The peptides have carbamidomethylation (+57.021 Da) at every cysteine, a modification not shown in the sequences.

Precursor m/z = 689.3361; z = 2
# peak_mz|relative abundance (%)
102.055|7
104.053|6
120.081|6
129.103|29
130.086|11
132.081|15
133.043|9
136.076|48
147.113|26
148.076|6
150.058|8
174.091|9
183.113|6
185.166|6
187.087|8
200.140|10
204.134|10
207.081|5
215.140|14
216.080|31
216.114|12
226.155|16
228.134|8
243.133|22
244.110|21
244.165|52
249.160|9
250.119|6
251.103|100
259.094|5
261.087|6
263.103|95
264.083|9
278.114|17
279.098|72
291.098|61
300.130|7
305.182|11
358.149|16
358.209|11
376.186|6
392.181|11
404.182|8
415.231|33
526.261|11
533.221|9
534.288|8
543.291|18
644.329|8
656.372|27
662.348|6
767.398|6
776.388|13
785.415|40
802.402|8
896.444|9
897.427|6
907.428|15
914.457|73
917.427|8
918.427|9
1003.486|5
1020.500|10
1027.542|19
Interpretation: GWNLMNQGSSGVK
Match confidence: fairly high
Modifications: none; Molecular formula: C58H92N18O19S; Explained intensity: 16%; Bond coverage: 7 of 12; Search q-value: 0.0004; Neutral mass: 1376.658 Da
Matched peaks: imm. M at 104.053, y1-18 at 129.103, y1-17 at 130.086, y1 at 147.113, a2 at 216.114, b2 at 244.110, b3 at 358.149, y6 at 534.288, y7-18 at 644.329, y7 at 662.348, y8 at 776.388, y9 at 907.428, y10-17 at 1003.486, y10 at 1020.500

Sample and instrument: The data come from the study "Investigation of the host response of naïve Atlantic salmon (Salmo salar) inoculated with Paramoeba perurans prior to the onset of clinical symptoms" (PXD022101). The sample is from Salmo salar. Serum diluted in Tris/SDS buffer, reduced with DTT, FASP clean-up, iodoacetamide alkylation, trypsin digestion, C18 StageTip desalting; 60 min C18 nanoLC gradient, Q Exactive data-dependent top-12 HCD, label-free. Conditions of this sample: material: blood serum. enzyme=trypsin. Acquisition: HCD on Q Exactive.